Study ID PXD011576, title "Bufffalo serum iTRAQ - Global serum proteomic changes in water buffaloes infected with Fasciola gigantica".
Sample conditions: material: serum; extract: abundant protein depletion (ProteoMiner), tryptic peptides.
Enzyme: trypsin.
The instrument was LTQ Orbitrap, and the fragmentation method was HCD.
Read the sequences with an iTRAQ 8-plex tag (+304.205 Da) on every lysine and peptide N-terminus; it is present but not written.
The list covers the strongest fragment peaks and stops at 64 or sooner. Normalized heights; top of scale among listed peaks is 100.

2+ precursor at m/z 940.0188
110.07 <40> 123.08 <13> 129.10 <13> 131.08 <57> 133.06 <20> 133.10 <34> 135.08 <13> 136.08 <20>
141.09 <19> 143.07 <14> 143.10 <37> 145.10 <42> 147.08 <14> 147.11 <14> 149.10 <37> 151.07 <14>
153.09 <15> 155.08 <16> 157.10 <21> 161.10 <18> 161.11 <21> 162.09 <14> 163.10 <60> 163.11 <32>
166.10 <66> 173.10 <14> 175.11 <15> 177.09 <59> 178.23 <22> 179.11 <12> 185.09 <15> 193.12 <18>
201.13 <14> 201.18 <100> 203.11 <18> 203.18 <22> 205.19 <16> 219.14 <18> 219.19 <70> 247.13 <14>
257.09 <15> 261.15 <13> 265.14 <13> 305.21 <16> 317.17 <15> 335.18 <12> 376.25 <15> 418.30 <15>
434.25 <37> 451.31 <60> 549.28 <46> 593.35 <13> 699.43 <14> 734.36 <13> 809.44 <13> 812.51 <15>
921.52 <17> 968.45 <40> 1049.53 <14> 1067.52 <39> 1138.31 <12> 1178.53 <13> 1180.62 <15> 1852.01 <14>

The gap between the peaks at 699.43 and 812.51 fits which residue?
Observed 113.08, residue mass 113.08, matched to leucine or isoleucine (L/I).

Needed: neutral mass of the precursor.
1878.023 Da, the result of (m/z minus 1.00728) times 2.

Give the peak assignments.
y1 +K = 451.31, y3 +FT = 699.43, y4 +L = 812.51, b1 +Q[Deamidated] = 434.25, b2 +D = 549.28, b4 +GQ = 734.36, b6 +FS = 968.45, b7 +V = 1067.52, b8 +L = 1180.62, whole tag = 305.21

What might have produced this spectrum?
Q[Deamidated]DGQFSVLFTK
Confidence: very strong

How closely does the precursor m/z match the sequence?
The error is -6.3 ppm, given a calculated m/z of 940.0247.

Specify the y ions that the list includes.
y1, y3 and y4.